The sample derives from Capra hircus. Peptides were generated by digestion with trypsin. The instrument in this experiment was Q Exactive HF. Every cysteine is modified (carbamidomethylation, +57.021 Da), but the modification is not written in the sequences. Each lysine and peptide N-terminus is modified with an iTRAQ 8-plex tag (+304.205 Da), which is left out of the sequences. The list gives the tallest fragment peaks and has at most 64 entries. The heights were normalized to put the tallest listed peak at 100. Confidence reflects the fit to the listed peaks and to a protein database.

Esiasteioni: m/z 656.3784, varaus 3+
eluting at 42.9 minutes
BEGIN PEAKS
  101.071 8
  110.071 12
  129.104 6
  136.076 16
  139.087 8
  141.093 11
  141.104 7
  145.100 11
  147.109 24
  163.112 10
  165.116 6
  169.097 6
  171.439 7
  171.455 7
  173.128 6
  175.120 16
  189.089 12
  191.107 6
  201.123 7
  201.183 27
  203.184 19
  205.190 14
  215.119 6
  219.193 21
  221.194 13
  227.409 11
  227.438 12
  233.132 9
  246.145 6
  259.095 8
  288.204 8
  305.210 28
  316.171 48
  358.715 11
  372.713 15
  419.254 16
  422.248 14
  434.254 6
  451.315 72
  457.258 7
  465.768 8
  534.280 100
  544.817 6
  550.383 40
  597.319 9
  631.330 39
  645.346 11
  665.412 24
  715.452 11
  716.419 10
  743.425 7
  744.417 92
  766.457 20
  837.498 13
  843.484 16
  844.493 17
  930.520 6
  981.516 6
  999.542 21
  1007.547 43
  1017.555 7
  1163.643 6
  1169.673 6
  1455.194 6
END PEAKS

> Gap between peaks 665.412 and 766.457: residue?
A residue mass of 101.048, that of threonine (T), matches the observed gap of 101.045.

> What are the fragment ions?
173.128 (int SL-CO) | 201.123 (int SL) | 305.210 (intact tag) | 419.254 (b1) | 451.315 (y1) | 534.280 (b2) | 550.383 (y2) | 631.330 (b3) | 665.412 (y3) | 716.419 (a4) | 744.417 (b4) | 766.457 (y4) | 837.498 (y5) | 843.484 (b5) | 844.493 (b5 isotope) | 930.520 (b6) | 999.542 (b7-H2O) | 1017.555 (b7)

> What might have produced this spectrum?
NDPIVSSLATDVK
Match confidence: secure

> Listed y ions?
y1, y2, y3, y4 and y5.

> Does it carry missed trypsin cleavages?
Zero missed sites.

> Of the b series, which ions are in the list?
b1, b2, b3, b4, b5, b6 and b7.

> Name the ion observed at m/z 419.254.
That's b1 at m/z 419.254, in other words the first residue (N), charge 1+.